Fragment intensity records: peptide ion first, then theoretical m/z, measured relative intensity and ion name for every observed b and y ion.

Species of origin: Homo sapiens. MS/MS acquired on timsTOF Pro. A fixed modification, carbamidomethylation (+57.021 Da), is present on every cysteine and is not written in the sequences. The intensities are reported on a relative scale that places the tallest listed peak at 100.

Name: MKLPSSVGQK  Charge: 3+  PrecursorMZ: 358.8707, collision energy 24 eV
216.13 ... 6.00 [y4++]
260.14 ... 53.32 [b2]
275.17 ... 30.66 [y2]
332.19 ... 62.01 [y3]
373.23 ... 40.67 [b3]
431.26 ... 100.00 [y4]
472.28 ... 93.31 [y9++]
518.29 ... 85.99 [y5]
557.31 ... 38.67 [b5]
605.33 ... 36.01 [y6]
644.34 ... 39.33 [b6]
702.38 ... 56.69 [y7]
800.43 ... 40.67 [b8]
815.46 ... 24.67 [y8]

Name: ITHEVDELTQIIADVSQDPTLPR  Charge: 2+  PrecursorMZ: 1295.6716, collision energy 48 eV
272.17 ... 58.69 [y2]
385.26 ... 48.56 [y3]
481.24 ... 100.00 [b4]
486.30 ... 44.92 [y4]
580.31 ... 34.06 [b5]
583.36 ... 78.27 [y5]
695.34 ... 63.77 [b6]
698.38 ... 27.54 [y6]
824.38 ... 39.84 [b7]
826.44 ... 51.46 [y7]
913.47 ... 85.50 [y8]
937.46 ... 42.75 [b8]
1012.54 ... 34.06 [y9]
1038.51 ... 23.19 [b9]
1127.57 ... 42.04 [y10]
1166.57 ... 32.62 [b10]
1198.61 ... 14.49 [y11]
1311.69 ... 39.84 [y12]
1392.74 ... 84.08 [b12]
1463.77 ... 15.94 [b13]
1552.83 ... 36.23 [y14]
1578.80 ... 44.21 [b14]

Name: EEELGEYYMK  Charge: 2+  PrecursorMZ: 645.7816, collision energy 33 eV
259.09 ... 53.81 [b2]
278.15 ... 49.37 [y2]
388.14 ... 59.47 [b3]
441.22 ... 32.28 [y3]
501.22 ... 48.10 [b4]
604.28 ... 81.64 [y4]
733.32 ... 36.72 [y5]
790.34 ... 100.00 [y6]
903.43 ... 53.17 [y7]
1032.47 ... 20.89 [y8]

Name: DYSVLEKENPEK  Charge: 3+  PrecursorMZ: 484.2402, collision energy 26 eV
279.10 ... 42.72 [b2]
372.70 ... 78.17 [y6++]
373.21 ... 75.44 [y3]
487.25 ... 50.93 [y4]
493.76 ... 75.44 [y8++]
586.81 ... 100.00 [y10++]
616.29 ... 29.10 [y5]
707.32 ... 40.92 [b6]
744.39 ... 21.81 [y6]
873.43 ... 70.90 [y7]
986.52 ... 70.02 [y8]

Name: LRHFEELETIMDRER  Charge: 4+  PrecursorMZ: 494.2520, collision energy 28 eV
230.63 ... 71.44 [y3++]
270.19 ... 90.48 [b2]
304.16 ... 100.00 [y2]
342.18 ... 73.49 [b5++]
353.67 ... 72.12 [y5++]
406.71 ... 68.02 [b6++]
407.25 ... 57.13 [b3]
410.21 ... 60.55 [y6++]
460.26 ... 42.19 [y3]
460.73 ... 96.58 [y7++]
463.25 ... 58.50 [b7++]
525.26 ... 66.65 [y8++]
554.32 ... 67.33 [b4]
581.80 ... 51.71 [y9++]
646.32 ... 91.85 [y10++]
683.36 ... 40.14 [b5]
710.84 ... 51.03 [y11++]
784.37 ... 25.85 [y12++]
812.40 ... 53.08 [b6]
925.49 ... 50.34 [b7]

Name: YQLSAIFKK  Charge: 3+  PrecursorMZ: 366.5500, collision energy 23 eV
275.21 ... 97.95 [y2]
292.13 ... 31.30 [b2]
405.21 ... 25.85 [b3]
422.28 ... 46.26 [y3]
492.25 ... 28.56 [b4]
535.36 ... 63.28 [y4]
606.40 ... 100.00 [y5]
693.43 ... 70.75 [y6]

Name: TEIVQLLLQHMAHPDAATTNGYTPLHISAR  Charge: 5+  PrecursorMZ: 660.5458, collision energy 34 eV
231.10 ... 61.08 [b2]
333.19 ... 68.46 [y3]
344.18 ... 39.60 [b3]
397.24 ... 79.20 [y7++]
446.27 ... 59.72 [y4]
447.76 ... 70.46 [y8++]
557.80 ... 19.46 [y10++]
571.31 ... 39.60 [b5]
583.33 ... 100.00 [y5]
614.83 ... 54.35 [y11++]
665.35 ... 44.29 [y12++]
684.39 ... 32.23 [b6]
696.42 ... 34.89 [y6]
793.47 ... 38.92 [y7]
892.95 ... 57.03 [y17++]
894.52 ... 21.47 [y8]
934.99 ... 32.89 [b17++]
1114.60 ... 51.03 [y10]

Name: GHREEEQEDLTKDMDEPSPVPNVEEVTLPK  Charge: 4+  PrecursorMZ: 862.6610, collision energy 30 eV
433.69 ... 44.48 [b7++]
458.30 ... 12.60 [y4]
498.21 ... 22.84 [b8++]
555.73 ... 61.82 [b9++]
557.37 ... 20.86 [y5]
563.31 ... 100.00 [y10++]
612.27 ... 33.08 [b10++]
661.37 ... 46.85 [y12++]
686.41 ... 34.64 [y6]
738.32 ... 20.08 [b6]
753.41 ... 26.37 [y14++]
784.35 ... 26.78 [b13++]
815.45 ... 27.95 [y7]
849.87 ... 25.98 [b14++]
914.52 ... 20.86 [y8]
971.91 ... 27.95 [b16++]
1028.56 ... 18.12 [y9]
1063.95 ... 35.03 [b18++]
1110.44 ... 9.06 [b9]
1125.61 ... 38.18 [y10]
1162.01 ... 29.52 [b20++]
1227.11 ... 37.79 [y22++]

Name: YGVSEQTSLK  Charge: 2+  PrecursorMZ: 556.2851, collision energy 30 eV
221.09 ... 31.62 [b2]
347.23 ... 82.57 [y3]
448.28 ... 39.36 [y4]
536.24 ... 5.81 [b5]
576.34 ... 42.58 [y5]
705.38 ... 32.25 [y6]
792.41 ... 100.00 [y7]
852.37 ... 52.88 [b8]
891.48 ... 67.09 [y8]
948.50 ... 81.93 [y9]